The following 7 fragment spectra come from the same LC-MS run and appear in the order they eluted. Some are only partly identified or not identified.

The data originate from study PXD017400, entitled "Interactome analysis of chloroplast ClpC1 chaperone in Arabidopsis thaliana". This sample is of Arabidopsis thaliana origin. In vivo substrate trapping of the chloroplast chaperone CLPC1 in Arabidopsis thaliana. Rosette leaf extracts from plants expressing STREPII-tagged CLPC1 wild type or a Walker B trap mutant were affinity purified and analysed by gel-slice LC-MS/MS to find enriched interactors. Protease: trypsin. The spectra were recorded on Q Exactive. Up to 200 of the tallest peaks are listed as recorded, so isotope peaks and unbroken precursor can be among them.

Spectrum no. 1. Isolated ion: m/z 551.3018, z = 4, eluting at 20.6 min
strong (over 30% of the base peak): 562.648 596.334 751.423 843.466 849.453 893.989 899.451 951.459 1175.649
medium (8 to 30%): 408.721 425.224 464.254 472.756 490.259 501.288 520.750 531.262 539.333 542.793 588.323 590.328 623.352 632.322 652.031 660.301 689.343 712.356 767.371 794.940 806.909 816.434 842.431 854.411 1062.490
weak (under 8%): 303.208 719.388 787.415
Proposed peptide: NVTTTPSPTKPTKPETFISR, strong
Modified residues: none | Chemical formula: C97H160N26O32 | Theoretical neutral mass: 2201.1692 Da | Matched intensity: 58% | Specificity: one end was not made by the enzyme | Order not shown by the fragments: N1-T4, P8-T9, P11-K13, P14-E15, T16-R20
Peak identities: [(843.466, "y15^2+"), (1175.649, "y10"), (751.423, "y13^2+"), (849.453, "y7"), (562.648, "y15^3+"), (893.989, "y16^2+"), (596.334, "y16^3+"), (899.451, "b9"), (794.940, "y14^2+"), (588.323, "y10^2+"), (425.224, "y7^2+"), (501.288, "y13^3+"), (623.352, "y5")]

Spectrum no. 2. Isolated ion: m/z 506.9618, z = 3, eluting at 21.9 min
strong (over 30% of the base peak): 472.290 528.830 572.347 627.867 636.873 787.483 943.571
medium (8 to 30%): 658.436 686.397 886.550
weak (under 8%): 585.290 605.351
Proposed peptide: FVESLGVEK[+57.0215]IGKR, very weak; alternatively FVESLGVEKIGK[+57.0215]R, very weak
Peak identities for the leading candidate: [(636.873, "y11^2+"), (943.571, "y8"), (627.867, "y11-H2O^2+"), (572.347, "y10^2+"), (787.483, "y6"), (472.290, "y8^2+"), (528.830, "y9^2+"), (686.397, "y12^2+"), (886.550, "y7"), (658.436, "y5")]

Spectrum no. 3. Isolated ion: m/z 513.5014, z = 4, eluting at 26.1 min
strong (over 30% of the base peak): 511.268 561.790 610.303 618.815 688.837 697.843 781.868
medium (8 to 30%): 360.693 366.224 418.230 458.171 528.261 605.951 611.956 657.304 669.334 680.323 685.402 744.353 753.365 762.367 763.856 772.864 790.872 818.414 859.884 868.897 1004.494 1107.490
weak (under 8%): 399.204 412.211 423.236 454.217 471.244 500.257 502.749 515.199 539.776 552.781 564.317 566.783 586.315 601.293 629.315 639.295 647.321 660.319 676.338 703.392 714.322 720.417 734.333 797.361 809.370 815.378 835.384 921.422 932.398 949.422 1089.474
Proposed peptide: K[+14.0157]APC[+57.0215]GEGTNTWDRFELR, strong
Modified residues: methylation on K1 and carbamidomethylation on C4 | Chemical formula: C88H135N27O28S | Theoretical neutral mass: 2049.9691 Da | Matched intensity: 71% | Order not shown by the fragments: K1-C4, F14-R17
Peak identities: [(697.843, "y11^2+"), (618.815, "y9^2+"), (561.790, "y8^2+"), (688.837, "y11-H2O^2+"), (511.268, "y7^2+"), (610.303, "y9-NH3^2+"), (781.868, "y13-H2O^2+"), (669.334, "y10^2+"), (790.872, "y13^2+"), (818.414, "y6-NH3"), (753.365, "y12-H2O^2+"), (762.367, "y12^2+"), (418.230, "y6^2+"), (744.353, "b13^2+"), (528.261, "b5"), (1004.494, "y7-NH3"), (657.304, "b6"), (660.319, "y10-H2O^2+"), (564.317, "y4"), (471.244, "b4"), (552.781, "y8-H2O^2+"), (714.322, "b7"), (703.392, "y5-NH3"), (720.417, "y5"), (454.217, "b4-NH3"), (815.378, "b8"), (809.370, "b14-NH3^2+"), (502.749, "y7-NH3^2+"), (797.361, "b8-H2O"), (639.295, "b6-H2O")]

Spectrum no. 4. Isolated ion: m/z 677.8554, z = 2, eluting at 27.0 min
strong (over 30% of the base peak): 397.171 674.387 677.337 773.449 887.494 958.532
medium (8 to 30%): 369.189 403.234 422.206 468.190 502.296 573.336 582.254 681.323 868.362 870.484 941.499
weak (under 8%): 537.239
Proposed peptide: IN[-17.0265]GEANVTAVNAAK, moderate
Peak identities: [(674.387, "y7"), (397.171, "b4"), (887.494, "y9"), (773.449, "y8"), (958.532, "y10"), (681.323, "b7"), (573.336, "y6"), (403.234, "y4"), (502.296, "y5"), (941.499, "y10-NH3"), (582.254, "b6"), (870.484, "y9-NH3")]

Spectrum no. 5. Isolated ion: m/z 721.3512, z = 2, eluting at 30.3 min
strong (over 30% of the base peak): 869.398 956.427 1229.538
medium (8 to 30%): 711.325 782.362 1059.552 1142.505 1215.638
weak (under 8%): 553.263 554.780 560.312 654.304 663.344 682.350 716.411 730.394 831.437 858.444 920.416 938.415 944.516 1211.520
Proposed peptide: VISWSSAGTC[+57.0215]GFR[+14.0157], strong
Modified residues: carbamidomethylation on C10 and methylation on R13 | Chemical formula: C63H96N18O19S | Theoretical neutral mass: 1440.6820 Da | Matched intensity: 78% | Protein's organism: Arabidopsis thaliana | Order not shown by the fragments: V1-I2, T9-R13
Peak identities: [(1229.538, "y11"), (956.427, "y9"), (869.398, "y8"), (711.325, "y6"), (1142.505, "y10"), (782.362, "y7"), (1211.520, "y11-H2O"), (938.415, "y9-H2O"), (654.304, "y5")]

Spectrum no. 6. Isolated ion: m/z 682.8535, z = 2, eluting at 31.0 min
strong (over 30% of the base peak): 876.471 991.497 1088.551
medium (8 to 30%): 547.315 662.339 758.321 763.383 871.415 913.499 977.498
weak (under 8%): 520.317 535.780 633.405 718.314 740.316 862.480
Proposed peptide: YLPDLTDSELAK, very strong
Modified residues: none | Chemical formula: C61H97N13O22 | Theoretical neutral mass: 1363.6871 Da | Matched intensity: 74% | Specificity: one end was not made by the enzyme | Order not shown by the fragments: Y1-L2, S8-K12
Peak identities: [(1088.551, "y10"), (991.497, "y9"), (876.471, "y8"), (763.383, "y7"), (662.339, "y6"), (547.315, "y5"), (535.780, "y10-H2O^2+")]

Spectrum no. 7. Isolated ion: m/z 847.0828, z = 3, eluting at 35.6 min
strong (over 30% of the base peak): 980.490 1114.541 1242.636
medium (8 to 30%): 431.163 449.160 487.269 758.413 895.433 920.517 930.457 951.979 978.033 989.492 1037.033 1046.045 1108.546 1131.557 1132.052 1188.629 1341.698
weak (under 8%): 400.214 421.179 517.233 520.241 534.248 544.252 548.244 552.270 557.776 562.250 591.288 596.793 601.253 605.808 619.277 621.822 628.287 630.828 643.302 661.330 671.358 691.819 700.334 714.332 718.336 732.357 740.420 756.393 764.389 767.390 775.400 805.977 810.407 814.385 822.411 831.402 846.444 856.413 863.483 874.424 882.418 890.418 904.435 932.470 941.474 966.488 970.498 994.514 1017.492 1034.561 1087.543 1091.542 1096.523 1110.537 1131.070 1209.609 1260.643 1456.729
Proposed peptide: no reliable match